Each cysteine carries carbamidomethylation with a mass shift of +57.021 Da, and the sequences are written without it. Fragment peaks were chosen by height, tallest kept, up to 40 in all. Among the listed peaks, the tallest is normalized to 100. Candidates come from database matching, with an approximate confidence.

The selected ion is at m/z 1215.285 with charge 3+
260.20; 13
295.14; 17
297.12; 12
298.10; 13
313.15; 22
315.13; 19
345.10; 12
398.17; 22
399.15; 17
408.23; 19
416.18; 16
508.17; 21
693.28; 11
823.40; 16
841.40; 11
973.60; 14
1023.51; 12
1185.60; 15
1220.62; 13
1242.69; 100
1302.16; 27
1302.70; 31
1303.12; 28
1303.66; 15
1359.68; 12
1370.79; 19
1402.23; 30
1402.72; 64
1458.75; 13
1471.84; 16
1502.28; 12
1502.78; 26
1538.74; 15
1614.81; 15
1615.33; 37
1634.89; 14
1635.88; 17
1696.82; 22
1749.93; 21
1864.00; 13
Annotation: 260.20: y2 | 295.14: PQS-H2O internal | 297.12: b3-H2O | 298.10: b3-NH3 | 313.15: PQS internal | 315.13: b3 | 398.17: b4-H2O | 399.15: b4-NH3 | 416.18: b4 | 823.40: b8-H2O | 841.40: b8 | 973.60: y9 | 1023.51: b10-H2O | 1220.62: y22++ | 1242.69: y12 | 1302.16: y23++ | 1370.79: y13 | 1402.23: y25++ | 1402.72: y25++ isotope | 1458.75: y26++ | 1471.84: y14 | 1502.28: y27++ | 1502.78: y27++ isotope | 1614.81: y29++ | 1615.33: y29++ isotope | 1634.89: y15 | 1635.88: y15 isotope | 1749.93: y16
Top hit: QGETPQSISIYAYDDLIDYTKPGDTVELTGILK - high
Modifications: none | Molecular formula: C163H255N37O57 | Theoretical neutral mass: 3642.8193 Da | Share of listed intensity explained: 75% | Backbone bonds with an ion: 14 of 32 | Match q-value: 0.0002 | Neutral mass: 3642.833 Da | Order not shown by the fragments: Q1-E3, P5-Q6, S9-I10, A12-I17, P22-D24, T25-I31, L32-K33

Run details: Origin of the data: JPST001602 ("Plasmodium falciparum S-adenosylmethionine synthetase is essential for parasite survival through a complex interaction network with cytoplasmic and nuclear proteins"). Experimental condition: organism: Plasmodium falciparum; strain: NF54; extract: streptavidin pull-down of biotinylated proteins; method: nanoLC-MS/MS Orbitrap Exploris 480 DDA positive mode. The digest was prepared with trypsin. MS2 fragmentation method: HCD.